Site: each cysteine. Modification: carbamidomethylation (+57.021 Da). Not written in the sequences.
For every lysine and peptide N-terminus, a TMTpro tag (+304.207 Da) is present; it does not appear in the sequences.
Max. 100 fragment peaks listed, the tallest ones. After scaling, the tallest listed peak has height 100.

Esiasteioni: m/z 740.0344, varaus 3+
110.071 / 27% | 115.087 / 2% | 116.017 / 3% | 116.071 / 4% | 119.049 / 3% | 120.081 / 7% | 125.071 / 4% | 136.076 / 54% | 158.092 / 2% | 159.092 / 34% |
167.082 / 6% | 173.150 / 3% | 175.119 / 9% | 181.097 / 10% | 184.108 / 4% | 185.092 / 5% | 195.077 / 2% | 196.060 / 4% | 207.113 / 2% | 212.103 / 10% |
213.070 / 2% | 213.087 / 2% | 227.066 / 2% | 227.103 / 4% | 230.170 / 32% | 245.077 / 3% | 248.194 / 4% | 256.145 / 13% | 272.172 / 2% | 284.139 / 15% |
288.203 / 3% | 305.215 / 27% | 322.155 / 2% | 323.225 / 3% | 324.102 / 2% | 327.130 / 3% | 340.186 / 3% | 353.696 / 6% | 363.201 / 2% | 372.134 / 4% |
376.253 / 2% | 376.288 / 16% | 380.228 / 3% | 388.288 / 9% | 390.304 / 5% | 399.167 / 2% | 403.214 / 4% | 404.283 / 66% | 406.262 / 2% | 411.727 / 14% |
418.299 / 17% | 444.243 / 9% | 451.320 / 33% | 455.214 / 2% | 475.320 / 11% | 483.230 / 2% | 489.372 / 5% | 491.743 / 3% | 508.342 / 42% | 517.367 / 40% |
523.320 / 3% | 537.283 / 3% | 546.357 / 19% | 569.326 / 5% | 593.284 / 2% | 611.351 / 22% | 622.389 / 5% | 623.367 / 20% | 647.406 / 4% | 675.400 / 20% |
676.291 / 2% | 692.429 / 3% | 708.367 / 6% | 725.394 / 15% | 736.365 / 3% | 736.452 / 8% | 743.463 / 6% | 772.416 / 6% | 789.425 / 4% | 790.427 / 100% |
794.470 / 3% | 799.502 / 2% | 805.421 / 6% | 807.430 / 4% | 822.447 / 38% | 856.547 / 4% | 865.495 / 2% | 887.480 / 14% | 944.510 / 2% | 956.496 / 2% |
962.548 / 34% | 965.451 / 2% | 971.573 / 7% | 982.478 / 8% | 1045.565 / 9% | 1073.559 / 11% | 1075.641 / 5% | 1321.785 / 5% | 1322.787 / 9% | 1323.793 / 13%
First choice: LGAEDPWYCPNCK - 99%
Theoretical neutral mass: 2217.0844 Da | Error: -1.4 ppm | Explained intensity: 52% | Bonds covered: 12 of 12 | Protein match: Ubiquitin carboxyl-terminal hydrolase 15 (USP15, Q9Y4E8) | Residues: 801-813 | Species: Homo sapiens
Peaks accounted for: 136.076 [imm. Y] | 159.092 [imm. W] | 184.108 [internal-PN-CO] | 185.092 [internal-DP-CO] | 212.103 [internal-PN] | 213.087 [internal-DP] | 227.066 [internal-ED-H2O] | 245.077 [internal-ED] | 256.145 [internal-PW-CO] | 284.139 [internal-PW] | 305.215 [cleaved tag] | 324.102 [internal-YC] | 363.201 [y(3)^2+] | 372.134 [internal-CPN] | 390.304 [a(1)] | 399.167 [internal-DPW] | 403.214 [y(4)-NH3^2+] | 411.727 [y(4)^2+] | 418.299 [b(1)] | 451.320 [y(1)] | 475.320 [b(2)] | 483.230 [y(5)-NH3^2+] | 491.743 [y(5)^2+] | 546.357 [b(3)] | 611.351 [y(2)] | 647.406 [a(4)] | 675.400 [b(4)] | 708.367 [y(3)-NH3] | 725.394 [y(3)] | 772.416 [b(5)-H2O] | 790.427 [b(5)] | 805.421 [y(4)-NH3] | 822.447 [y(4)] | 887.480 [b(6)] | 965.451 [y(5)-NH3] | 982.478 [y(5)] | 1045.565 [a(7)] | 1073.559 [b(7)]

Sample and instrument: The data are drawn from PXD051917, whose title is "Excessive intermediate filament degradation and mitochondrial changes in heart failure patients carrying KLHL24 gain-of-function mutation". The biological material was derived from Homo sapiens. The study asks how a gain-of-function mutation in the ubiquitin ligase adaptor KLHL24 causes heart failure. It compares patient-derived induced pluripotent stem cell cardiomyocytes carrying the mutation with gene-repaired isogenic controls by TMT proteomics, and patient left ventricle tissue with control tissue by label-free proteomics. The sample was digested using trypsin. How were the spectra acquired? On Orbitrap Exploris 480, using HCD.